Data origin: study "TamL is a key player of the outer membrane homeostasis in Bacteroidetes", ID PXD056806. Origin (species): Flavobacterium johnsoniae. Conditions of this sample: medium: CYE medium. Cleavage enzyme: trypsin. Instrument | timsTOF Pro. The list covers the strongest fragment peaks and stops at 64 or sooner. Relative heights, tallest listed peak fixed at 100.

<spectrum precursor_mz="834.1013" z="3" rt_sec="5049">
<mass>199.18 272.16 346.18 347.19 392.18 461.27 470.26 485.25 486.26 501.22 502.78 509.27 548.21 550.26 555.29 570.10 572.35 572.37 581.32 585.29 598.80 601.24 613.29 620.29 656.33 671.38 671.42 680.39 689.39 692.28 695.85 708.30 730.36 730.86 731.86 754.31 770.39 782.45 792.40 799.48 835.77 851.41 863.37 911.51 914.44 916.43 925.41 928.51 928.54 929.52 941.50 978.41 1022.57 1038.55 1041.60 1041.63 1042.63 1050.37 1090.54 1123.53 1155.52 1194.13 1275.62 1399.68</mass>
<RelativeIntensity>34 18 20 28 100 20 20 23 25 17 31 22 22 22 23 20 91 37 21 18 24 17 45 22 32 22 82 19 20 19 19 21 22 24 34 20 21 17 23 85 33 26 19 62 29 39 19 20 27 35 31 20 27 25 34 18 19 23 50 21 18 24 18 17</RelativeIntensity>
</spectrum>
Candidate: LDYIDGADLIANNAIEQVILNGR
Probability: 90%
Mods: none; Molecular formula: C109H178N30O37; Mass error: -5.9 ppm; Share of listed intensity explained: 32%; Bond coverage: 10 of 22; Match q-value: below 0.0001; Protein: isocitrate dehydrogenase (NADP(+)) (SAMN05444388_10680, A0A1M5PWA5); Position in protein: 589-611; Taxon: Flavobacterium johnsoniae; Neutral mass: 2499.282 Da
Fragment ions:
346.18 → y3
392.18 → b3
470.26 → IEQV internal
572.35 → y5
620.29 → b5
671.42 → y6
782.45 → y7-NH3
799.48 → y7
863.37 → b8
911.51 → y8-NH3
928.51 → y8
1041.60 → y9
1194.13 → y22²⁺